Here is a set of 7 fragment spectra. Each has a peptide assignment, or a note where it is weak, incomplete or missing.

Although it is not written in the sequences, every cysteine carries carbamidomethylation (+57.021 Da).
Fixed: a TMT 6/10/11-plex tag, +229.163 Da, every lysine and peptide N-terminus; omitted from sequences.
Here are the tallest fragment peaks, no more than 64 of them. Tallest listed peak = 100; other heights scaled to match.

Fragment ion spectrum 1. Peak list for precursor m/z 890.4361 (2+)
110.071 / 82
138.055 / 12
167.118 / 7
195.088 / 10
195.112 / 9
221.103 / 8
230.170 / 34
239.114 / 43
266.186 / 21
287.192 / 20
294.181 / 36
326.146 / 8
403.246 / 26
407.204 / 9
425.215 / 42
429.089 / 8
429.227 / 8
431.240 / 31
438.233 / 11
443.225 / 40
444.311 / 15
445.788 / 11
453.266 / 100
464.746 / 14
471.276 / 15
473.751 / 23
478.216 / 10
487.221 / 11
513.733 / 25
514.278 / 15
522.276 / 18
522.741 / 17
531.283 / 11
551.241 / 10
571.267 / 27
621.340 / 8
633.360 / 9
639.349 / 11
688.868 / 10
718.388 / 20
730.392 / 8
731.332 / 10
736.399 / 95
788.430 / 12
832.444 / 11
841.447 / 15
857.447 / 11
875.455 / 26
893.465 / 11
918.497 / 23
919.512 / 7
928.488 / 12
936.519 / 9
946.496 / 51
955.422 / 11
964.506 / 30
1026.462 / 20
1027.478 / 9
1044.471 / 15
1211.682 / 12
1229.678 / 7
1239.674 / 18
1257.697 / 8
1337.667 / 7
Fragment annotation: 453.266 -> b3-H3PO4 | 736.399 -> y7 | 110.071 -> imm(H) | 946.496 -> b8-H3PO4 | 239.114 -> int TH | 425.215 -> y4-H2O | 443.225 -> y4 | 294.181 -> int PPV | 230.170 -> tag ion | 431.240 -> int PPVH | 571.267 -> b9++ | 875.455 -> b7-H3PO4 | 513.733 -> b8-H2O++ | 473.751 -> b8-H3PO4++ | 287.192 -> b1 | 1026.462 -> b8-H2O | 718.388 -> y7-H2O | 522.276 -> b9-H3PO4++ | 1239.674 -> b11-H3PO4 | 522.741 -> b8++ | 841.447 -> prec-H3PO4++ | 1044.471 -> b8 | 788.430 -> b6-H3PO4 | 955.422 -> b7-H2O | 438.233 -> b7-H3PO4++ | 487.221 -> b7++ | 639.349 -> y6 | 731.332 -> b5-H2O | 551.241 -> b3 | 688.868 -> b12-H3PO4++ | 478.216 -> b7-H2O++ | 195.112 -> int PP | 326.146 -> int THS | 621.340 -> y6-H2O | 221.103 -> int TH-H2O | 167.118 -> int PP-CO
Match: GPS[Phospho]PTHSAPPVHTSV, highly likely
Modified residues: phosphorylation on S3
Molecular formula: C72[13C]4H120N20[15N]O26P
Matched intensity: 73%
Backbone bonds with an ion: 6 of 14
Organism: Rattus norvegicus

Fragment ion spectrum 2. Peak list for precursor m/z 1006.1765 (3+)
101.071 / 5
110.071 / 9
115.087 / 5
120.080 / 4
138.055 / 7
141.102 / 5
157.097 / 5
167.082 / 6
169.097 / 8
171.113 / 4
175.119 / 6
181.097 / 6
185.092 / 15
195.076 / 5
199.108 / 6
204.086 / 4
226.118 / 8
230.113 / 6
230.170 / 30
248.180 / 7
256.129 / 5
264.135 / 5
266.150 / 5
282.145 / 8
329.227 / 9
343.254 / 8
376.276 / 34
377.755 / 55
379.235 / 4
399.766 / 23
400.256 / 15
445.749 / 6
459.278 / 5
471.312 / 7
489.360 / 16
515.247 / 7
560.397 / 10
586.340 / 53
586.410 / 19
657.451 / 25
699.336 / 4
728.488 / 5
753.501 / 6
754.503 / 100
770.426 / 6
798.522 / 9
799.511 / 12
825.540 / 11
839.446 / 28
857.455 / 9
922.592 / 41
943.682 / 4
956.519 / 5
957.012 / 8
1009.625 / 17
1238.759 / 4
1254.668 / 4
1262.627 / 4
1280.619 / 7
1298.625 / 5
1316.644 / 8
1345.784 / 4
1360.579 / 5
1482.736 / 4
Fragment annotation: 754.503 -> y5 | 377.755 -> y5++ | 586.340 -> b3 | 922.592 -> y7 | 376.276 -> y1 | 230.170 -> tag ion | 839.446 -> b6-H2O | 657.451 -> y4 | 1009.625 -> y8 | 489.360 -> y2 | 185.092 -> int PS | 825.540 -> y6 | 560.397 -> y3 | 329.227 -> y4++ | 857.455 -> b6 | 169.097 -> int PA | 343.254 -> b1 | 1316.644 -> b10 | 515.247 -> int PTTQS | 471.312 -> b2 | 167.082 -> int PS-H2O | 199.108 -> int TP | 770.426 -> b5 | 181.097 -> int TP-H2O | 230.113 -> int TQ | 101.071 -> imm(Q) | 266.150 -> int PAP | 256.129 -> int SPA | 1298.625 -> b10-H2O | 157.097 -> int PS-CO | 141.102 -> int PA-CO | 171.113 -> int TP-CO | 379.235 -> int PPAI
Match: IQDPSSPCTTPS[Phospho]PTTQSPAPPAIK, more likely than not; IQDPSSPCTT[Phospho]PSPTTQSPAPPAIK, less likely; IQDPSSPCTTPSPT[Phospho]TQSPAPPAIK, less likely; IQDPSSPCTTPSPTT[Phospho]QSPAPPAIK, less likely
The site of the modification is ambiguous.
Organism: Rattus norvegicus

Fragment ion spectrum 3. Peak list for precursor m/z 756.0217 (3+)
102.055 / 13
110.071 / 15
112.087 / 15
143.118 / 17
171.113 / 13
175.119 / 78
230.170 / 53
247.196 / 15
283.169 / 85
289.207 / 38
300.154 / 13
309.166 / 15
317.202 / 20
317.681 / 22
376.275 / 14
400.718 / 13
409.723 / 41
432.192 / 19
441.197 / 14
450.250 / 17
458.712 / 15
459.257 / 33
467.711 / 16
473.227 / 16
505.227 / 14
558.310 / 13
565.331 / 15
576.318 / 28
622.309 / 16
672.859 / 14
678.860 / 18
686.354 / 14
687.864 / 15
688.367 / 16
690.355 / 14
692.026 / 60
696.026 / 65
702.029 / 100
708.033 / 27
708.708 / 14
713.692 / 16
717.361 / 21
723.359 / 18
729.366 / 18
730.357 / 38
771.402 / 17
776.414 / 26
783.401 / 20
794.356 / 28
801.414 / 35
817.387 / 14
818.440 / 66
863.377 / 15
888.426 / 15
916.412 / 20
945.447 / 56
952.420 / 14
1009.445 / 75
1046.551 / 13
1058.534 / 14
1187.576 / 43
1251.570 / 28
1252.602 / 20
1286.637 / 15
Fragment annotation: 283.169 -> y4++ | 175.119 -> y1 | 1009.445 -> b9 | 818.440 -> y7-H3PO4 | 945.447 -> b9-CH4SO | 230.170 -> tag ion | 1187.576 -> b11-CH4SO | 409.723 -> y7-H3PO4++ | 289.207 -> a1 | 730.357 -> b6-CH4SO | 459.257 -> y8-H3PO4++ | 1251.570 -> b11 | 794.356 -> b6 | 317.681 -> y5-H3PO4++ | 317.202 -> b1 | 916.412 -> y7 | 723.359 -> prec-H3PO4+++ | 688.367 -> y13-H3PO4++ isotope | 622.309 -> b4 | 110.071 -> imm(H) | 687.864 -> y13-H3PO4++ | 112.087 -> imm(R-NH3) | 863.377 -> b7-H2O | 1286.637 -> b12-CH4SO | 888.426 -> b8-CH4SO | 458.712 -> y7++ | 565.331 -> y4 | 1058.534 -> b10-CH4SO | 952.420 -> b8 | 817.387 -> b7-CH4SO | 102.055 -> imm(E) | 558.310 -> b4-CH4SO | 300.154 -> int GLE | 1046.551 -> y9-H3PO4
Match: SM[Oxidation]GTGDSAGLEVPSS[Phospho]PHRR, highly likely; SM[Oxidation]GTGDSAGLEVPS[Phospho]SPHRR, less likely
The site of the modification is ambiguous.
Modified residues: oxidation on M2 and phosphorylation on S15
Molecular formula: C86[13C]4H150N28[15N]O35PS
Matched intensity: 58%
Backbone bonds with an ion: 9 of 18

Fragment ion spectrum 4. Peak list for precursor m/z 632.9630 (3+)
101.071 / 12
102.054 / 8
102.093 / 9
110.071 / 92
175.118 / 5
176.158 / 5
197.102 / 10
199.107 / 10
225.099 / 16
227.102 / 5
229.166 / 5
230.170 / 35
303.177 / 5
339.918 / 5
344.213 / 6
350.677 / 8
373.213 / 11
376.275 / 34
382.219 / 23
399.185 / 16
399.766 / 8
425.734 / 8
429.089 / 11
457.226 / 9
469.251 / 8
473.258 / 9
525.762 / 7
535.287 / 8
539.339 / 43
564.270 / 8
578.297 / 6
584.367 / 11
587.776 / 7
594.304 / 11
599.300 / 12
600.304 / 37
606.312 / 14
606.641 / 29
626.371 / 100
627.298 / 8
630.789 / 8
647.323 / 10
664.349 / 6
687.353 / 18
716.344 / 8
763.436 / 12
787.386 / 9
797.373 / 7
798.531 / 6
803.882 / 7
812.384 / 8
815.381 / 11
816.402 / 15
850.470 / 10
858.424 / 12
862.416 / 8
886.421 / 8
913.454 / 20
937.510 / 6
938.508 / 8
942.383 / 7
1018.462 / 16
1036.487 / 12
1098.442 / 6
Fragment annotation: 626.371 -> y3 | 110.071 -> imm(H) | 539.339 -> y2 | 600.304 -> prec-H3PO4+++ | 230.170 -> tag ion | 376.275 -> y1 | 382.219 -> y4++ | 225.099 -> int SH | 763.436 -> y4 | 101.071 -> imm(Q) | 373.213 -> y4-H2O++ | 197.102 -> int SH-CO | 850.470 -> y5 | 647.323 -> b5-H3PO4 | 473.258 -> b3-H2O | 862.416 -> b7-H3PO4 | 630.789 -> b11-H3PO4++ | 469.251 -> y6++ | 425.734 -> y5++ | 942.383 -> b7-H2O | 578.297 -> b4
Match: SSSSS[Phospho]SQSSHSYK, about even; SSSSSS[Phospho]QSSHSYK, less likely; S[Phospho]SSSSSQSSHSYK, less likely; SS[Phospho]SSSSQSSHSYK, less likely
The site of the modification is ambiguous.
Organism: Rattus norvegicus

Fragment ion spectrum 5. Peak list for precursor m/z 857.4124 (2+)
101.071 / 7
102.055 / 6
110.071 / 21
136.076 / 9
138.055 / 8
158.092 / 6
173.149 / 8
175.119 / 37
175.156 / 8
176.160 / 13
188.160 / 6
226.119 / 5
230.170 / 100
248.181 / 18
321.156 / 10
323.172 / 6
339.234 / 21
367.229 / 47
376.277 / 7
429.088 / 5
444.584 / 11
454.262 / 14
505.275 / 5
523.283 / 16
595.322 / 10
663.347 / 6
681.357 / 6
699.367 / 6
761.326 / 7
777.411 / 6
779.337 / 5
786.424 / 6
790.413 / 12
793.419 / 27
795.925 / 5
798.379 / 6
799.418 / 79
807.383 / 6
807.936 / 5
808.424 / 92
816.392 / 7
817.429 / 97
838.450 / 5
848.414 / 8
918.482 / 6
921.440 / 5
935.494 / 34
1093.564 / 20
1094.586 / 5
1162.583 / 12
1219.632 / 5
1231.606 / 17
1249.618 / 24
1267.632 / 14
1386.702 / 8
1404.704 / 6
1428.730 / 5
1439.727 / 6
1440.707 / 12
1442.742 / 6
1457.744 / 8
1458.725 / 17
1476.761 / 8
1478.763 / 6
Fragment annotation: 230.170 -> tag ion | 808.424 -> prec-H3PO4++ | 367.229 -> b1 | 175.119 -> y1 | 935.494 -> y9 | 1249.618 -> y13-H3PO4 | 110.071 -> imm(H) | 339.234 -> a1 | 1093.564 -> y11 | 523.283 -> b3-H3PO4 | 454.262 -> b2 | 1162.583 -> y12-H3PO4 | 321.156 -> y2-NH3 | 595.322 -> y5 | 136.076 -> imm(Y) | 848.414 -> prec-H2O++ | 761.326 -> b5-H2O | 158.092 -> y1-NH3 | 681.357 -> b5-H3PO4 | 779.337 -> b5 | 838.450 -> y8
Match: HSS[Phospho]GTPGSVGSLYR, almost certain
Modified residues: phosphorylation on S3
Molecular formula: C67[13C]4H114N20[15N]O26P
Matched intensity: 50%
Backbone bonds with an ion: 7 of 13
Organism: Rattus norvegicus

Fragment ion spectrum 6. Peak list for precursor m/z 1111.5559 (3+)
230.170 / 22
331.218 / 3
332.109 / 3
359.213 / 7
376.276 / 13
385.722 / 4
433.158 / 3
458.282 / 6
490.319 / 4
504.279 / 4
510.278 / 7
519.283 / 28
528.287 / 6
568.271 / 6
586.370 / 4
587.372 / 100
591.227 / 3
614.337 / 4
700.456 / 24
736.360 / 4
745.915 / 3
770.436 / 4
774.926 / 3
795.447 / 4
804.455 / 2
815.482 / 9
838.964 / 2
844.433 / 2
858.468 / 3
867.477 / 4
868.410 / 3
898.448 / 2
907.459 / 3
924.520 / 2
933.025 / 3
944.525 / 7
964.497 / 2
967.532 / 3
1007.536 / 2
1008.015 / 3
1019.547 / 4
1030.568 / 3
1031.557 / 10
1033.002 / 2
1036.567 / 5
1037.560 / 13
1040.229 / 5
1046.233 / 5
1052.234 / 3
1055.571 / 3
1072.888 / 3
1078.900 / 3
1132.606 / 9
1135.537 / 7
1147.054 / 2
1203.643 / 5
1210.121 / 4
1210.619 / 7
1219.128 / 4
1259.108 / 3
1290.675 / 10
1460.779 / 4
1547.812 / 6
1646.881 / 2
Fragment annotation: 587.372 -> y3 | 700.456 -> y4 | 230.170 -> tag ion | 376.276 -> y1 | 1290.675 -> y10 | 1031.557 -> y7 | 1132.606 -> y8 | 815.482 -> y5 | 1135.537 -> b8-H2O | 359.213 -> b1 | 944.525 -> y6 | 528.287 -> b8-H3PO4++ | 1547.812 -> y13 | 568.271 -> b8-H2O++ | 458.282 -> b2 | 1203.643 -> y9 | 490.319 -> y2 | 1460.779 -> y12 | 385.722 -> b5-H3PO4++ | 614.337 -> b4-H3PO4 | 770.436 -> b5-H3PO4 | 1055.571 -> b8-H3PO4 | 331.218 -> a1 | 1078.900 -> prec-H3PO4+++ | 332.109 -> int SED | 868.410 -> b5 | 433.158 -> int TSED | 844.433 -> b14-H3PO4++ | 1646.881 -> y14
Match: EVS[Phospho]SRPSTPGLS[Phospho]VVSGISATSEDIPNK, less likely; EVSS[Phospho]RPSTPGLS[Phospho]VVSGISATSEDIPNK, less likely; EVS[Phospho]SRPST[Phospho]PGLSVVSGISATSEDIPNK, less likely; EVSS[Phospho]RPST[Phospho]PGLSVVSGISATSEDIPNK, less likely
The site of the modification is ambiguous.
Organism: Rattus norvegicus

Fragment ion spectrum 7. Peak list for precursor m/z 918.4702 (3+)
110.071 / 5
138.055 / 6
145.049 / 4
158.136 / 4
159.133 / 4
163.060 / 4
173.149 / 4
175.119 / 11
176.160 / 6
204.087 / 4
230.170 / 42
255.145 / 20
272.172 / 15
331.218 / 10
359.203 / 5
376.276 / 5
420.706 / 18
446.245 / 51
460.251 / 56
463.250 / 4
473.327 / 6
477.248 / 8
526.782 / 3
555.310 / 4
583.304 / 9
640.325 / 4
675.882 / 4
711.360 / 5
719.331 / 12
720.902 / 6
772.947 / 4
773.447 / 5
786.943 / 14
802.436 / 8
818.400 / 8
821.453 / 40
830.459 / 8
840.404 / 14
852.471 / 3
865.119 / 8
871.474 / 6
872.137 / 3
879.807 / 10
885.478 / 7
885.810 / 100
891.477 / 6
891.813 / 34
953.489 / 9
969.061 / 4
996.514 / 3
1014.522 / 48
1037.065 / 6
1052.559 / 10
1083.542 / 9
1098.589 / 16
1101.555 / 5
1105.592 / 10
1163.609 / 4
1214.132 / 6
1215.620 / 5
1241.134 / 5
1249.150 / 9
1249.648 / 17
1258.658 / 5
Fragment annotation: 885.810 -> prec-H3PO4+++ | 460.251 -> y4 | 446.245 -> b2 | 1014.522 -> y10 | 230.170 -> tag ion | 821.453 -> b11-H3PO4++ | 255.145 -> y2-NH3 | 420.706 -> b6++ | 1098.589 -> b17-H3PO4++ | 272.172 -> y2 | 840.404 -> b6 | 786.943 -> b10++ | 719.331 -> y7 | 175.119 -> y1 | 1105.592 -> y19-H3PO4++ | 1052.559 -> b8 | 331.218 -> b1 | 953.489 -> b7 | 1083.542 -> y11-H3PO4 | 583.304 -> b3 | 818.400 -> y8 | 802.436 -> y13-H3PO4++ | 477.248 -> b7++ | 720.902 -> y12-H3PO4++ | 1037.065 -> y18-H3PO4++ | 711.360 -> b5 | 1215.620 -> b9 | 359.203 -> y3 | 110.071 -> imm(H) | 640.325 -> b4 | 555.310 -> a3 | 996.514 -> y10-H2O | 526.782 -> b8++
Match: TDHGAEIVYKS[Phospho]PVVSGDTSPR, almost certain
Modified residues: phosphorylation on S11
Molecular formula: C111[13C]8H192N29[15N]2O41P
Matched intensity: 74%
Backbone bonds with an ion: 17 of 20

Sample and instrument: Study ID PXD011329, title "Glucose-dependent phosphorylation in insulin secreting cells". The origin of the sample is Rattus norvegicus. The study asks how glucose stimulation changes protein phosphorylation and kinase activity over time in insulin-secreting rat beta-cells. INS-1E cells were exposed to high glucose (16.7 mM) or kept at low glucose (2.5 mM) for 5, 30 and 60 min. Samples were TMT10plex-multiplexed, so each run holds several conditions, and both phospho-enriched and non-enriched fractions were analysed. Enzymatic digestion was performed using trypsin. The mass spectrometer used for acquisition was LTQ Orbitrap Elite.